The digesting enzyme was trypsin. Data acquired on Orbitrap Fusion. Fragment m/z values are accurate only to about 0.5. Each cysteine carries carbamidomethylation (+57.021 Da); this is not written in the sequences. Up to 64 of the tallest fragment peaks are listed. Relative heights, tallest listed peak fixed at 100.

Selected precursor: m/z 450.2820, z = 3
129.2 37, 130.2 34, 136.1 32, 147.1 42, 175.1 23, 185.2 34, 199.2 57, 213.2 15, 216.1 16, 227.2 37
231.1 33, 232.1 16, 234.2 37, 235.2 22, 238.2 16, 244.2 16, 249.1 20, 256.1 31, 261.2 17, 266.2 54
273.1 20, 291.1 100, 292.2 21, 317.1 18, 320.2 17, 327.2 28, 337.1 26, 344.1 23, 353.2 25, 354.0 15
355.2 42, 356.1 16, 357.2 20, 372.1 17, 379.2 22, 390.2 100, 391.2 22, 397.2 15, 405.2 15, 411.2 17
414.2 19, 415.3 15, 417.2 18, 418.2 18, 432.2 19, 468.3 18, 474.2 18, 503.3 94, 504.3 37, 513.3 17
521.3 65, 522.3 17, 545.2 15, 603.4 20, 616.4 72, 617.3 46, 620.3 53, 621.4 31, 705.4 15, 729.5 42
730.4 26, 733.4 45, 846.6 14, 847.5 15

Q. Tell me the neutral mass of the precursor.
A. Take the m/z, subtract 1.00728, multiply what remains by 3, and you get 1347.824 Da.

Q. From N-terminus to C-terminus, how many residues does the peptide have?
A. Residue count: 13.

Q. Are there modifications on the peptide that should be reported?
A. No reportable modification.

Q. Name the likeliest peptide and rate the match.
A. KHPSAVLLLVGSK
How sure: high, 99%
Lower-ranked matches: none in contention

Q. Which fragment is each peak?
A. 291.1: y3 | 390.2: y4 | 503.3: y5 | 616.4: y6 | 521.3: b5 | 266.2: b2 | 620.3: b6 | 733.4: b7 | 147.1: y1 | 729.5: y7 | 234.2: y2 | 504.3: y5 iso1 | 730.4: y7 iso1 | 391.2: y4 iso1 | 273.1: y3-H2O | 249.1: b2-NH3 | 432.2: b4-H2O | 522.3: b5 iso1 | 261.2: b5(2+) | 238.2: a2 | 216.1: y2-H2O | 846.6: b8

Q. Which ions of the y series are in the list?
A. y1, y2, y3, y4, y5, y6 and y7.

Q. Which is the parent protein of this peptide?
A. Glycosyl transferase, group 1 (Tery_3818, Q10Y12), residues 222 to 234 (other genes whose proteins hold it: 1).